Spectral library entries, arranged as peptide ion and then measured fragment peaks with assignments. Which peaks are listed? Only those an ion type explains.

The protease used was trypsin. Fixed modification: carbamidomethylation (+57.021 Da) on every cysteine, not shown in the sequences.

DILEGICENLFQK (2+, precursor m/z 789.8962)
[1350.668 14] "y11"
[1237.585 32] "y10"
[1219.579 10] "y10-H2O"
[1108.544 70] "y9"
[1051.521 14] "y8"
[938.438 61] "y7"
[778.407 16] "y6"
[649.365 16] "y5"
[535.322 14] "y4"
[528.265 13] "b5"
[517.208 10] "int(ICEN)"
[422.239 29] "y3"
[404.123 12] "int(CEN)"
[342.202 23] "b3"
[300.155 25] "int(LEG)"
[276.134 7] "int(FQ)"
[275.171 12] "y2"
[258.144 14] "y2-NH3"
[257.160 8] "y2-H2O"
[243.133 30] "int(LE)"
[229.118 90] "b2"
[215.139 15] "int(LE-CO)"
[201.123 100] "a2"
[147.113 14] "y1"
[130.086 6] "y1-NH3"
[129.102 15] "y1-H2O"
[120.081 16] "imm F"
Posterior probability: 99%

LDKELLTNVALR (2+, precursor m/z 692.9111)
[1028.607 42] "y9"
[899.564 54] "y8"
[786.482 51] "y7"
[673.398 41] "y6"
[578.855 23] "y10^2"
[486.255 24] "b4"
[229.118 27] "b2"
[211.107 17] "b2-H2O"
[201.123 100] "a2"
[175.119 28] "y1"
Posterior probability: 99%

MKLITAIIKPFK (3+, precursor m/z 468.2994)
[917.579 16] "y8"
[745.495 9] "y6"
[632.411 17] "y5"
[519.329 14] "y4"
[399.260 11] "int(LITA)"
[391.233 39] "y3"
[373.225 9] "b3"
[286.175 10] "int(ITA)"
[147.113 22] "y1"
[130.086 16] "y1-NH3"
[129.102 100] "y1-H2O"
[120.081 73] "imm F"
[104.053 20] "imm M"
Posterior probability: 99%

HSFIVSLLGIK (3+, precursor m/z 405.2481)
[729.487 9] "y7"
[671.348 8] "b6"
[653.339 19] "b6-H2O"
[630.417 93] "y6"
[584.318 15] "b5"
[543.385 20] "y5"
[485.250 100] "b4"
[467.239 10] "b4-H2O"
[457.255 35] "a4"
[430.301 65] "y4"
[372.166 85] "b3"
[371.228 30] "int(SLLG)"
[354.155 19] "b3-H2O"
[317.218 54] "y3"
[284.196 9] "int(LLG)"
[260.196 16] "y2"
[227.174 7] "int(LL)"
[225.098 55] "b2"
[201.123 18] "int(SL)"
[173.128 34] "int(SL-CO)"
[171.113 7] "int(LG)"
[147.113 44] "y1"
[143.118 13] "int(LG-CO)"
[130.086 20] "y1-NH3"
[129.102 25] "y1-H2O"
[120.081 18] "imm F"
[110.071 39] "imm H"
Posterior probability: 99%